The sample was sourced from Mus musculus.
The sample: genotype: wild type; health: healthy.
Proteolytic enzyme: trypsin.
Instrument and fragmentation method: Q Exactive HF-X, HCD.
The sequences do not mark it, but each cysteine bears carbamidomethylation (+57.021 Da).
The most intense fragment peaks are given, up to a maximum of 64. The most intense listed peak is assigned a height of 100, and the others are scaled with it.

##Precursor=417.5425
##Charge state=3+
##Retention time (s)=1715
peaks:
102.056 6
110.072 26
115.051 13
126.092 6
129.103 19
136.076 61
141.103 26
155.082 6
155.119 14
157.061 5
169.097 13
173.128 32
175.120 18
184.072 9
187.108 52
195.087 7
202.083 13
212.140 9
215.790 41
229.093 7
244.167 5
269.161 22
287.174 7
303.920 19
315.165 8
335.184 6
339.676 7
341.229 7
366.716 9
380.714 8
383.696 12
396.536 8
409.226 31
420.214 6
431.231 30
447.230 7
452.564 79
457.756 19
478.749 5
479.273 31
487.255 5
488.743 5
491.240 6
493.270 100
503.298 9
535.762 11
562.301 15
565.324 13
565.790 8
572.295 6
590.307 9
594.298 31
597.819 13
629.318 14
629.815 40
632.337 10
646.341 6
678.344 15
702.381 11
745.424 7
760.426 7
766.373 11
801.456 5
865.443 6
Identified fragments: Imm-E 102.056, Imm-Y 136.076, y1 175.120, y8-NH3²⁺ 478.749, y8²⁺ 487.255, y4 503.298, y9-NH3²⁺ 535.762, y5 632.337, y6 745.424
Proposed peptides:
- YNNNLEEAKR 0.90
Modified residues: none | Formula: C52H83N17O19 | Calculated mass: 1249.6051 Da | Share of listed intensity explained: 12% | Bond coverage: 5 of 9 | From protein: ATP-dependent translocase ABCB1 (Abcb1a, P21447) | Position in protein: 273-282